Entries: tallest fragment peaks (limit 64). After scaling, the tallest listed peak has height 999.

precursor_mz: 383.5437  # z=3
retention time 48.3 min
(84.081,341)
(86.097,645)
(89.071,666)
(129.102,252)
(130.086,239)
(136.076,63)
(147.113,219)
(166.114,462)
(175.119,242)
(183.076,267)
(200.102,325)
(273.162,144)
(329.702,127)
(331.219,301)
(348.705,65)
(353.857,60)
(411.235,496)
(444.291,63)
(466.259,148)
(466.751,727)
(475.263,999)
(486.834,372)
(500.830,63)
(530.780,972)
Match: AQQYIVDRR (confidence 99%)
PTMs: none
Formula: C49H81N17O15
Error: -0.5 ppm
Bonds covered: 6 of 8
From protein: DNA-directed RNA polymerase subunit beta (rpoB, Q88QP2)
Organism: Pseudomonas putida
Observed mass: 1147.609 Da
Stretches of unproven order: A1-Q2, V6-D7
Peak annotations:
(84.081,341) "?"
(86.097,645) "L/I immonium"
(89.071,666) "?"
(129.102,252) "?"
(130.086,239) "?"
(136.076,63) "Y immonium"
(147.113,219) "?"
(166.114,462) "y2++"
(175.119,242) "y1+"
(183.076,267) "b2-NH3+"
(200.102,325) "b2+"
(273.162,144) "y4++"
(329.702,127) "y5++"
(331.219,301) "y2+"
(348.705,65) "?"
(353.857,60) "?"
(411.235,496) "y6++"
(444.291,63) "?"
(466.259,148) "y7-H2O++"
(466.751,727) "y7-NH3++"
(475.263,999) "y7++"
(486.834,372) "?"
(500.830,63) "?"
(530.780,972) "y8-NH3++"

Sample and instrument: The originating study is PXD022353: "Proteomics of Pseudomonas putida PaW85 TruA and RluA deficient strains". This one is from Pseudomonas putida KT2440. Experimental condition: strain: PaW85 (KT2440 isogenic); material: whole cells; genotype: rluA deletion; medium: M9 glucose + casamino acids; time: mid-log phase. Proteins were proteolysed with trypsin. Instrument used: LTQ Orbitrap XL.